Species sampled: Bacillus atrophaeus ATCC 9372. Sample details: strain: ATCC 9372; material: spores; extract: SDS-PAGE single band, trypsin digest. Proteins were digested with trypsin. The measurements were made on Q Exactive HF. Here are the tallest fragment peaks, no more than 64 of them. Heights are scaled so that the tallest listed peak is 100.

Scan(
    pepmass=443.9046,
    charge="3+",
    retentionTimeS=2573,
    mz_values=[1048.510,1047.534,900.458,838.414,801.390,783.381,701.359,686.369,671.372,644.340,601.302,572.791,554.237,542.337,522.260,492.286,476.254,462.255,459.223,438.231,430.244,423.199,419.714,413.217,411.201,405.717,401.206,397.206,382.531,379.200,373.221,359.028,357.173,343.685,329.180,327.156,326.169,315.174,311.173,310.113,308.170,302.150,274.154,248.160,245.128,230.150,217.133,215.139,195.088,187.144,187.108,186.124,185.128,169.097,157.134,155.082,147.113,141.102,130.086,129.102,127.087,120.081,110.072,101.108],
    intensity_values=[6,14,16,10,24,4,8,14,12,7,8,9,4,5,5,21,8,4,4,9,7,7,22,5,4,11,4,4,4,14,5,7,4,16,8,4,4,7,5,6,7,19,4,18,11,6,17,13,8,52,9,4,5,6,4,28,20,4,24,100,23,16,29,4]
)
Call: KGPFVDGHLMTK
Reliability: 0.99
Runners-up: -
Modifications: none
Explained intensity: 77%
Cleavages seen: 11 of 11
Protein match: Small ribosomal subunit protein uS19 (rpsS, A0ABM5M3T6)
Residues whose order the peaks leave open: none
Assignments: 129.102 (y1-18), 110.072 (imm(H)), 155.082 (GP internal), 130.086 (y1-17), 801.390 (y7), 127.087 (GP-28 internal), 419.714 (b8^2), 492.286 (y4), 147.113 (y1), 302.150 (GPF internal), 248.160 (y2), 217.133 (PF-28 internal), 343.685 (y6^2), 120.081 (imm(F)), 900.458 (y8), 379.200 (y3), 1047.534 (y9), 686.369 (y6), 245.128 (PF internal), 838.414 (b8), 438.231 (p-17^3), 572.791 (y10^2), 601.302 (y11^2), 701.359 (b7), 195.088 (GH internal), 476.254 (b9^2), 644.340 (b6), 423.199 (DGHL internal), 315.174 (y5^2), 430.244 (b4), 308.170 (GHL internal), 169.097 (b2-17), 230.150 (y2-18), 310.113 (DGH internal), 413.217 (b4-17), 411.201 (b8-17^2), 101.108 (a1), 186.124 (b2), 401.206 (y11^3), 459.223 (PFVD internal), 783.381 (y7-18)